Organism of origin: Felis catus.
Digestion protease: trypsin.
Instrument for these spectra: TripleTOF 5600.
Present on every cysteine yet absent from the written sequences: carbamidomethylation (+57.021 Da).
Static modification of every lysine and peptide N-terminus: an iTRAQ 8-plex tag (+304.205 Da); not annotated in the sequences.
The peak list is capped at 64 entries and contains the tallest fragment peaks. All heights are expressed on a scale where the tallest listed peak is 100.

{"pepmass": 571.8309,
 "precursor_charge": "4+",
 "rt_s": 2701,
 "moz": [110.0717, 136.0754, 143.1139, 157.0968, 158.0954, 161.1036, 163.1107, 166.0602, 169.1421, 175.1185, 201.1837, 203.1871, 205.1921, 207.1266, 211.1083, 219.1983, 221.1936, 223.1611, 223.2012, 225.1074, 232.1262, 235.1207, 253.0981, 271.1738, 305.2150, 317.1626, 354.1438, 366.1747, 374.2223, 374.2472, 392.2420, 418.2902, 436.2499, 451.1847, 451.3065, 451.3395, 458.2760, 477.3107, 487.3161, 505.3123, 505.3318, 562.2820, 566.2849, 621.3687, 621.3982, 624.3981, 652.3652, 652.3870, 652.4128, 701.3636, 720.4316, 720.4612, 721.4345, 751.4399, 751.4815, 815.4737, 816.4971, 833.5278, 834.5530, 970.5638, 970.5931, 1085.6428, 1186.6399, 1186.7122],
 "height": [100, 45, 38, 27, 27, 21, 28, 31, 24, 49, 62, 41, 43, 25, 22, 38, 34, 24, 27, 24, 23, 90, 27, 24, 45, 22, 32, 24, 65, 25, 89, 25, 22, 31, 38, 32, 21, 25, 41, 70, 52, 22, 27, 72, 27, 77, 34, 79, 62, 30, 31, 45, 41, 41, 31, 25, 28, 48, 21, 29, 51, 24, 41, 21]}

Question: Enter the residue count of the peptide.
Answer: A total of 17 residues.

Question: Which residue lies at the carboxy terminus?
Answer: That is arginine (R).

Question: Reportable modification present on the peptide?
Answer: No modifications to list.

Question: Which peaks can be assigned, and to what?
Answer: 175.1185 y1 +R | 621.3687 y5 | 720.4316 y6 +V | 833.5278 y7 +L | 970.5931 y8 +H | 1186.6399 y10 +TD | 392.2420 b1 +S | 505.3318 b2 +L | 652.3870 b3 +F | 158.0954 y1-NH3 | 271.1738 y2-NH3 | 816.4971 y7-NH3 | 487.3161 b2-H2O | 624.3981 a3 | 366.1747 int. DHL | 110.0717 imm H | 136.0754 imm Y

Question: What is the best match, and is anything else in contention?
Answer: SLFVLPHTDHLVGYIIR
Estimated confidence: confident

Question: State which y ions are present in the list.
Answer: y1, y5, y6, y7, y8 and y10.

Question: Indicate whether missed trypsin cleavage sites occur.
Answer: None present.

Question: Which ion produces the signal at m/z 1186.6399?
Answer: The annotation at m/z 1186.6399 is y10, which stands for the last 10 residues (TDHLVGYIIR), charge 1+.

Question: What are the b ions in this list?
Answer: b1, b2 and b3.